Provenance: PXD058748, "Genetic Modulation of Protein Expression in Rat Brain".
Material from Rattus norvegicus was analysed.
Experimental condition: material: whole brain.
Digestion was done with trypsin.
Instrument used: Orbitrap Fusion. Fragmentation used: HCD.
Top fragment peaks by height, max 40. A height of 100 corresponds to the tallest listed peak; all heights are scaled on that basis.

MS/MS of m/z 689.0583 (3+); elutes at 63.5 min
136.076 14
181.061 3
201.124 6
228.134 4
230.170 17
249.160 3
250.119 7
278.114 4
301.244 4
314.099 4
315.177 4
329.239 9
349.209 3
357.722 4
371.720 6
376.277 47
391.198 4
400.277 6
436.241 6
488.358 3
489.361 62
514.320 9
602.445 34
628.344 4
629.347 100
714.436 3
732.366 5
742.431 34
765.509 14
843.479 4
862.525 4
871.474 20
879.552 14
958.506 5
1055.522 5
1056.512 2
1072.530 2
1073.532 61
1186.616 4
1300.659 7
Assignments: immonium Y at 136.076; IN internal at 228.134; cleaved tag at 230.170; NY-CO internal at 250.119; NY internal at 278.114; a1 at 301.244; b1 at 329.239; y1 at 376.277; INY internal at 391.198; b2 at 400.277; y2 at 489.361; b3 at 514.320; y3 at 602.445; b4 at 629.347; a5 at 714.436; b5 at 742.431; y4 at 765.509; a6 at 843.479; y5-NH3 at 862.525; b6 at 871.474; y5 at 879.552; b7 at 958.506; b8-H2O at 1055.522; b8-NH3 at 1056.512; b8 at 1073.532; b9 at 1186.616; b10 at 1300.659
First choice: (+229.16)-VANDIESDINYLLK(+229.16) [0.99]
Chemical formula: C87[13C]8H155N19[15N]2O29; Error: +1.1 ppm; Intensity explained: 90%; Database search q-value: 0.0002; Protein: Angiotensin-converting enzyme (Ace, P47820); Taxon: Rattus norvegicus; Neutral mass: 2064.153 Da